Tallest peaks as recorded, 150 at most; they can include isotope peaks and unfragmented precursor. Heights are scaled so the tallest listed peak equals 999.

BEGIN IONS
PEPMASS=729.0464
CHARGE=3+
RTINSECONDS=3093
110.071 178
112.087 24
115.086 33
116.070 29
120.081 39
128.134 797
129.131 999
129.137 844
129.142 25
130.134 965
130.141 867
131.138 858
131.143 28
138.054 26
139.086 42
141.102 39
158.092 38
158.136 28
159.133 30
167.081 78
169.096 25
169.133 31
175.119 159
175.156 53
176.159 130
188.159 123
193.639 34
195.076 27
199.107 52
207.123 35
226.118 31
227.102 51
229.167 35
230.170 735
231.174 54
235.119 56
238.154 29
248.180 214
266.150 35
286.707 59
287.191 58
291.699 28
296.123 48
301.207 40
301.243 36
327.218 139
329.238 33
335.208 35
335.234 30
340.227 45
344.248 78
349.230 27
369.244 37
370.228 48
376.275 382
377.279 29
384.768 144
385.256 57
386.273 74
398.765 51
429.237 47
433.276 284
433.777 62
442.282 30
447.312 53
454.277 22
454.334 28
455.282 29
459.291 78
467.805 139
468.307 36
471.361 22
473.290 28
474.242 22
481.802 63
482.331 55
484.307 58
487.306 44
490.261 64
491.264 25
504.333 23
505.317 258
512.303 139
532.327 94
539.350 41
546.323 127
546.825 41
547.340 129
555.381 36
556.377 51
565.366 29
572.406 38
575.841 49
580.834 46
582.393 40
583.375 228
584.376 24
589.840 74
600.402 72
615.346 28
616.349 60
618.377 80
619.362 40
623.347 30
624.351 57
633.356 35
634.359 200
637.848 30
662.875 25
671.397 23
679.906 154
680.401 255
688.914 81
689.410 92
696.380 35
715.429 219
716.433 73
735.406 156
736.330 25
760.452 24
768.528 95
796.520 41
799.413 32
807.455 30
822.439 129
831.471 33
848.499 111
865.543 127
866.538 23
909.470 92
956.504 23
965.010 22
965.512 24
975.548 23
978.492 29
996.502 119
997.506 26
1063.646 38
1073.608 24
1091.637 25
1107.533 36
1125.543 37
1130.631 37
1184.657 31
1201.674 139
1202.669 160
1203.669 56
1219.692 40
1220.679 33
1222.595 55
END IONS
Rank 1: (tmt)-RLTPVS(ph)PESSSTEEK(tmt) (almost certain)
PTMs: a TMT 6/10/11-plex tag on the N-terminus, phosphorylation on S6 and a TMT 6/10/11-plex tag on K15
Error: +4.2 ppm
Share of listed intensity explained: 62%
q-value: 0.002
Protein: Sequestosome-1 (SQSTM1, Q13501)
Species: Homo sapiens
Observed mass: 2184.117 Da
Cleavage: one end was not made by the enzyme
Fragment matches: y(1) +K(tmt) 376.275; y(2) +E 505.317; y(3) +E 634.359; y(4) +T 735.406; y(5) +S 822.439; y(6) +S 909.470; y(7) +S 996.502; y(8) +E 1125.543; y(9) +P 1222.595; b(1) +(tmt)-R 386.273; b(1)++ 193.639; b(3) +LT 600.402; b(4)++ +P 349.230; b(5) +V 796.520; b(5)++ 398.765; y(2)-H2O 487.306; y(3)-H2O 616.349; y(7)-H2O 978.492; y(8)-H2O 1107.533; b(2)-NH3 482.331; b(3)-H2O 582.393; b(3)-NH3 583.375; b(3)-H2O++ 291.699; b(4)-H2O++ 340.227; b(6)-H3PO4 865.543; b(6)-H3PO4++ 433.276; b(7)-H3PO4++ 481.802; b(8)-H3PO4 1091.637; b(8)-H3PO4++ 546.323; b(9)-H3PO4++ 589.840; b(10)-H3PO4++ 633.356; a(2) 471.361; a(3) 572.406; a(5) 768.528; precursor-H3PO4+++ 696.380; immonium R-NH3 112.087; whole tag 230.170; reporter 128.134; reporter 129.131; reporter 129.137; reporter 129.142; reporter 130.134; reporter 130.141; reporter 131.138; reporter 131.143; whole tag isotope 231.174; y(1) isotope 377.279; b(6)-H3PO4++ isotope 433.777; b(8)-H3PO4++ isotope 546.825; b(3)-NH3 isotope 584.376; y(7) isotope 997.506

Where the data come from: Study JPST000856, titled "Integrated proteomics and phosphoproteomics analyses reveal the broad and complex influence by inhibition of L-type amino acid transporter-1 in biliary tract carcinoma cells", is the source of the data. Organism: Homo sapiens. Sample details: strain: KKU-100; material: biliary tract cancer cells; extract: IMAC phosphopeptide enrichment. Cleaved with trypsin. MS/MS acquired on Q Exactive.